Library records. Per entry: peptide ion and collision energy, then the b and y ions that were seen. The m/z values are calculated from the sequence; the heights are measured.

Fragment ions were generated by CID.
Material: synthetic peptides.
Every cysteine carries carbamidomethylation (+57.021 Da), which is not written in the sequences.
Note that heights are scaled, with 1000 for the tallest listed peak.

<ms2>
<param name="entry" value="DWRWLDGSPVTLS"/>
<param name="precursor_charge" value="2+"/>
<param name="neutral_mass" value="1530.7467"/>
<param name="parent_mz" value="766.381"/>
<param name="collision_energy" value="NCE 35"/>
<MZ>302.114 320.182 458.215 516.303 557.259 603.335 606.793 644.294 657.317 660.356 713.859 757.378 872.405 888.467 929.426 1016.458 1074.547 1113.511 1212.580 1230.648 1313.627</MZ>
<RelativeIntensity>49 73 98 390 24 49 73 49 512 73 1000 195 293 24 49 708 73 49 463 24 146</RelativeIntensity>
<ann>"b2" "y3" "b3" "y5" "b9(2+)" "y6" "b10(2+)" "b4" "b11(2+)" "y7" "b12(2+)" "b5" "b6" "y9" "b7" "b8" "y10" "b9" "b10" "y11" "b11"</ann>
</ms2>

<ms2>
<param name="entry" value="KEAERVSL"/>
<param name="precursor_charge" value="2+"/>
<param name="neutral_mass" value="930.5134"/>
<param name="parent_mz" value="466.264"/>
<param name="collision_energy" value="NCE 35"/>
<MZ>219.134 258.145 357.201 400.717 402.217 458.225 474.303 603.346 674.383 713.394 803.426</MZ>
<RelativeIntensity>20 20 20 120 20 1000 30 40 350 20 480</RelativeIntensity>
<ann>"y2" "b2" "b6(2+)" "b7(2+)" "y7(2+)" "b4" "y4" "y5" "y6" "b6" "y7"</ann>
</ms2>

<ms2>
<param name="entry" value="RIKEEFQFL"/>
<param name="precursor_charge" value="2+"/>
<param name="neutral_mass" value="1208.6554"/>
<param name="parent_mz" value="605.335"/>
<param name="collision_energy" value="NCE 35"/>
<MZ>270.192 279.170 328.690 398.287 402.224 407.229 466.253 527.330 539.788 554.297 656.373 683.340 803.441 812.383 931.500 940.477 1078.568</MZ>
<RelativeIntensity>140 310 70 180 120 40 210 190 1000 30 380 10 470 10 710 20 20</RelativeIntensity>
<ann>"b2" "y2" "b5(2+)" "b3" "b6(2+)" "y3" "b7(2+)" "b4" "b8(2+)" "y4" "b5" "y5" "b6" "y6" "b7" "y7" "b8"</ann>
</ms2>

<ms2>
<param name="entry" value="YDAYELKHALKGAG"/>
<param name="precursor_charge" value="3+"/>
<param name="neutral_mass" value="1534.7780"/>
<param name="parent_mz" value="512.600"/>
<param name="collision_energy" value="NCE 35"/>
<MZ>279.098 327.190 332.193 350.135 391.238 442.213 445.277 447.780 516.314 546.261 593.833 629.351 642.241 653.373 666.851 686.865 695.362 755.325 781.468 894.552</MZ>
<RelativeIntensity>255 138 43 74 21 21 74 128 32 32 489 1000 11 117 21 755 11 21 21 11</RelativeIntensity>
<ann>"b2" "y7(2+)" "y4" "b3" "y8(2+)" "b7(2+)" "y5" "y9(2+)" "y6" "b9(2+)" "y11(2+)" "y12(2+)" "b5" "y7" "b11(2+)" "y13(2+)" "b12(2+)" "b6" "y8" "y9"</ann>
</ms2>

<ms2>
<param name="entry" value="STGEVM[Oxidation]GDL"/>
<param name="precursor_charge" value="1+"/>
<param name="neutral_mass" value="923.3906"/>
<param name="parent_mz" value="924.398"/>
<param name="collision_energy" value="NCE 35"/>
<MZ>304.150 375.151 451.186 474.219 550.254 621.255 678.276 679.297 736.318 793.303 837.366</MZ>
<RelativeIntensity>50 10 120 100 110 1000 40 20 120 390 40</RelativeIntensity>
<ann>"y3" "b4" "y4" "b5" "y5" "b6" "b7" "y6" "y7" "b8" "y8"</ann>
</ms2>

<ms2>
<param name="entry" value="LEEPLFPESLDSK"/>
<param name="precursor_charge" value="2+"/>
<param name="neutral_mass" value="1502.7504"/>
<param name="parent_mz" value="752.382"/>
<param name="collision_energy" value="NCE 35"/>
<MZ>234.145 243.134 349.172 372.177 462.256 469.229 518.271 549.288 566.798 582.313 631.319 678.330 695.840 729.382 775.383 826.435 922.452 955.477 1035.536 1042.509 1132.589 1155.593 1261.631 1270.620</MZ>
<RelativeIntensity>20 110 20 220 30 130 20 50 220 180 360 20 60 600 1000 30 280 30 30 20 800 20 140 40</RelativeIntensity>
<ann>"y2" "b2" "y3" "b3" "y4" "b4" "y9(2+)" "y5" "y10(2+)" "b5" "y11(2+)" "y6" "y12(2+)" "b6" "y7" "b7" "y8" "b8" "y9" "b9" "y10" "b10" "y11" "b11"</ann>
</ms2>

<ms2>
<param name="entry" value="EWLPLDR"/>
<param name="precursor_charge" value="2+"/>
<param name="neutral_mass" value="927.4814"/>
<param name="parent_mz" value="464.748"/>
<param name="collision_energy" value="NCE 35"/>
<MZ>250.645 290.146 307.187 316.129 403.230 429.213 500.283 613.367</MZ>
<RelativeIntensity>50 30 50 20 30 50 1000 70</RelativeIntensity>
<ann>"y4(2+)" "y2" "y5(2+)" "b2" "y3" "b3" "y4" "y5"</ann>
</ms2>

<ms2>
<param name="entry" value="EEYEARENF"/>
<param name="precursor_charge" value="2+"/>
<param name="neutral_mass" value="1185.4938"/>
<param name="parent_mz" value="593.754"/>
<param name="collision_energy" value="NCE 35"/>
<MZ>259.092 280.129 383.180 409.172 422.156 464.712 511.215 529.233 551.198 565.273 622.235 636.310 765.353 778.337 907.379 928.416 1021.422</MZ>
<RelativeIntensity>141 169 56 141 70 493 437 28 85 831 70 1000 521 99 85 465 56</RelativeIntensity>
<ann>"b2" "y2" "y6(2+)" "y3" "b3" "y7(2+)" "b8(2+)" "y8(2+)" "b4" "y4" "b5" "y5" "y6" "b6" "b7" "y7" "b8"</ann>
</ms2>

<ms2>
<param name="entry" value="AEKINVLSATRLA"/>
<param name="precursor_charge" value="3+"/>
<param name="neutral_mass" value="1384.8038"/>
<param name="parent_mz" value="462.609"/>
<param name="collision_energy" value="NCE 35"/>
<MZ>201.087 203.139 266.166 309.682 328.192 329.182 359.240 366.224 384.734 415.758 428.250 442.266 460.288 514.293 529.322 531.325 556.309 592.343 593.369 618.357 648.885 655.377 657.891 731.441 768.461</MZ>
<RelativeIntensity>30 20 10 140 80 30 60 120 710 40 140 60 10 80 10 190 30 180 80 1000 250 500 30 10 110</RelativeIntensity>
<ann>"b2" "y2" "y5(2+)" "y6(2+)" "b6(2+)" "b3" "y3" "y7(2+)" "b7(2+)" "y8(2+)" "b8(2+)" "b4" "y4" "b10(2+)" "y10(2+)" "y5" "b5" "b11(2+)" "y11(2+)" "y6" "b12(2+)" "b6" "y12(2+)" "y7" "b7"</ann>
</ms2>